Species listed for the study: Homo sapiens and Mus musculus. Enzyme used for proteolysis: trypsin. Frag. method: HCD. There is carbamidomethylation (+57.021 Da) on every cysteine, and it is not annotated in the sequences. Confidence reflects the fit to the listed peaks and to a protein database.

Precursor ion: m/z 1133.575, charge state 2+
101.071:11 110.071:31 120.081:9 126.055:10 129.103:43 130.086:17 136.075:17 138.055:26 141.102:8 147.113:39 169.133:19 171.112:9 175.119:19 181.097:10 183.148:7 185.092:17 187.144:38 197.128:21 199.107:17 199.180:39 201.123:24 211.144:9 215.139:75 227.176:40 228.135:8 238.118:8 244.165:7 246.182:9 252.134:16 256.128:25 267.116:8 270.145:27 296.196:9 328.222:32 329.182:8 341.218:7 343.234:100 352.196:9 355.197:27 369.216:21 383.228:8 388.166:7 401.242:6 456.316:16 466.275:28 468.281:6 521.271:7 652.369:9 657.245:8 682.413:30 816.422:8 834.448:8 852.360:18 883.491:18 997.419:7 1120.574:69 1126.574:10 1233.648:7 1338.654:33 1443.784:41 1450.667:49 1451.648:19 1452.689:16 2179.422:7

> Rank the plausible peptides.
TLILNCVNPDNENSPEIPVK
Est. probability: 99%
Alternative assignments: n/a

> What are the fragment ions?
343.234 y3; 215.139 b2; 129.103 y1-H2O; 147.113 y1; 187.144 a2; 1338.654 y12; 328.222 b3; 682.413 y6; 197.128 b2-H2O; 883.491 y8; 130.086 y1-NH3; 1452.689 y13; 456.316 y4; 1126.574 y10; 246.182 y2; 657.245 internal PDNENS; 341.218 internal ILN; 388.166 internal LNC

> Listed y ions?
y1, y2, y3, y4, y6, y8, y10, y12 and y13.

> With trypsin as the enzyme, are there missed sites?
No site was missed.

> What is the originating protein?
Plexin-A2 (PLXNA2, O75051, Homo sapiens), residues 1499 to 1518 (shared; other genes: 1).

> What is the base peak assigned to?
The ion at m/z 343.234 is y3, corresponding to the last 3 residues (PVK), charge 1+.